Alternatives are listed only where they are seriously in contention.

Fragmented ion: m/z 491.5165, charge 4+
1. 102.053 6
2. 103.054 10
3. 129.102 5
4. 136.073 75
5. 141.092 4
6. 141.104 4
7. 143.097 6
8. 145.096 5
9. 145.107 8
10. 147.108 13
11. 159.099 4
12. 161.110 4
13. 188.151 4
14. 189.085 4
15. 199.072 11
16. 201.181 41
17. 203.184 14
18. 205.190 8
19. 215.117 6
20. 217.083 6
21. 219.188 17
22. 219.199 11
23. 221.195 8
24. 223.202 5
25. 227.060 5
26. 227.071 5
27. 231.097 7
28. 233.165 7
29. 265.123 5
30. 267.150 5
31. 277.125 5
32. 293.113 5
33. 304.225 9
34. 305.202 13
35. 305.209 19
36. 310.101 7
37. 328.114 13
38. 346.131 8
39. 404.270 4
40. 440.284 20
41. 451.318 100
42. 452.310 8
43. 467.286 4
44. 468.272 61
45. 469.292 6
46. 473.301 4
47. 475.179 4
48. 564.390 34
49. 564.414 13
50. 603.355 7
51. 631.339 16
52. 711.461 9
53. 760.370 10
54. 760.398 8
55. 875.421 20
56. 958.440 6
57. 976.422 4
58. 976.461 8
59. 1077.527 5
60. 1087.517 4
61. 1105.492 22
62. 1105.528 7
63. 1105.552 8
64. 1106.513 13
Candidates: {"[iTRAQ8plex]-YYEDTEFFIK[iTRAQ8plex]": "near certain, 99%"}
PTMs: an iTRAQ 8-plex tag on the N-terminus and an iTRAQ 8-plex tag on K10 | Formula: C80[13C]14H135N17[15N]2O26 | Monoisotopic mass: 1962.0236 Da | Mass error: +6.8 ppm | Backbone bonds with an ion: 8 of 9 | Order taken from the database: F8-I9
Annotation: 451.318: y1; 711.461: y3; 468.272: b1; 631.339: b2; 760.370: b3; 875.421: b4; 976.461: b5; 1105.492: b6; 958.440: b5-H2O; 440.284: a1; 603.355: a2; 189.085: internal DT-CO; 199.072: internal DT-H2O; 217.083: internal DT; 231.097: internal TE; 293.113: internal YE; 102.053: imm E; 136.073: imm Y; 305.209: tag ion

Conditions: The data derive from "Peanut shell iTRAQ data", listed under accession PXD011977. This one is from Arachis hypogaea. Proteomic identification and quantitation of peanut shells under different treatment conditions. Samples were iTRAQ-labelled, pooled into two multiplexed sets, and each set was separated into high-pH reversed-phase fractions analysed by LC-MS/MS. Conditions of this sample: run type: fraction series; material: shell; extract: high-pH reversed-phase peptide fraction; itraq channels: mixed treatment conditions. The digesting enzyme was trypsin. Acquired on TripleTOF 5600.